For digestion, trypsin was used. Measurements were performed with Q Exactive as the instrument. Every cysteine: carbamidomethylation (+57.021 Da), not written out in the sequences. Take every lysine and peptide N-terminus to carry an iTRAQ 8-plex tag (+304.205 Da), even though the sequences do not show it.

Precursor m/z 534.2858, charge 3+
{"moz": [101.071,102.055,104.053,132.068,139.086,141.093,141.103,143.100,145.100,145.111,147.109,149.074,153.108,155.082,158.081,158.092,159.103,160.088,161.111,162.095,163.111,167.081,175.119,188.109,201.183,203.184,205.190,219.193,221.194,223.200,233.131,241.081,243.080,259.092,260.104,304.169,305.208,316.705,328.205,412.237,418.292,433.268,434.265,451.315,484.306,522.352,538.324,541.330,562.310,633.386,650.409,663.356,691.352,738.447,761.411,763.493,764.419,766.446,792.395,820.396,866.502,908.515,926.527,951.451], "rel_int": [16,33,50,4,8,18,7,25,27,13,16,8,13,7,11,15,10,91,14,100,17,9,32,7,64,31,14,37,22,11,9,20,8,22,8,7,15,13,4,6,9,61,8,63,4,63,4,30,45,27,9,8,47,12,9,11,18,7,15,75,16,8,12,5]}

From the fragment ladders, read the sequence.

The precursor sits at m/z 534.2858 with charge 3+, so the neutral mass is 1599.836 Da.

y ions, from the C-terminus, starting at water plus a proton (19.018):
y1 451.315: +432.297 = K(+304.21)
y2 522.352: +71.037 = A
y3 650.409: +128.057 = Q
MH+ minus the last y ion: 950.43 = a gap, left open

b ions, from the N-terminus, starting at a proton (1.007):
b1 433.268: +432.261 = Q with the terminal +304.21
b2 562.310: +129.042 = E
b3 691.352: +129.042 = E
b4 820.396: +129.044 = E

Given the precursor mass, the b ion at 820.396 and the y ion at 650.409 break bonds that are 131.05 apart: M

For the matched peptide, QEEEMQAK, the calculated mass is 1599.839 Da.

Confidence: 99%
Peak annotations: 101.071 [Q immonium] | 102.055 [E immonium] | 104.053 [M immonium] | 304.169 [y5³⁺] | 305.208 [tag ion] | 433.268 [b1] | 451.315 [y1] | 522.352 [y2] | 562.310 [b2] | 633.386 [y3-NH3] | 650.409 [y3] | 663.356 [a3] | 691.352 [b3] | 764.419 [y4-NH3] | 792.395 [a4] | 820.396 [b4]